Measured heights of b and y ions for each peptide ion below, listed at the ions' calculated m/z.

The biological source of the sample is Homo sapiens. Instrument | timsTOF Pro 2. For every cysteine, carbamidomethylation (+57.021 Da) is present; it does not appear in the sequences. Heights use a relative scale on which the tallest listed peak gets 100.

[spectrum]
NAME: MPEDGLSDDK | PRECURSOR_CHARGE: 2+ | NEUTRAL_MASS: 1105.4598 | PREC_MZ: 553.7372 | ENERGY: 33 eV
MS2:
262.140 | 100 <y2>; 377.167 | 35 <y3>;
464.199 | 61 <y4>; 530.192 | 50 <b5>;
577.283 | 50 <y5>; 634.304 | 57 <y6>;
749.331 | 77 <y7>; 845.335 | 64 <b8>;
878.374 | 27 <y8>; 975.427 | 69 <y9>

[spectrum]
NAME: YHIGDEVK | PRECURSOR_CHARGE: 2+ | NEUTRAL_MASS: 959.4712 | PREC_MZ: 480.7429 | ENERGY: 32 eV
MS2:
301.130 | 79 <b2>; 375.224 | 46 <y3>;
414.214 | 67 <b3>; 490.251 | 35 <y4>;
547.272 | 94 <y5>; 586.262 | 18 <b5>;
660.356 | 100 <y6>; 715.305 | 60 <b6>;
797.415 | 24 <y7>

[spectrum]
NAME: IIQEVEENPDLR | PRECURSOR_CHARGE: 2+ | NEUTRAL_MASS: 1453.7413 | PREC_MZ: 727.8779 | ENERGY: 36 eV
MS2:
288.203 | 63 <y2>; 355.234 | 100 <b3>;
500.283 | 43 <y4>; 614.326 | 15 <y5>;
743.368 | 39 <y6>; 872.411 | 73 <y7>;
971.479 | 32 <y8>; 1100.522 | 20 <y9>;
1228.580 | 50 <y10>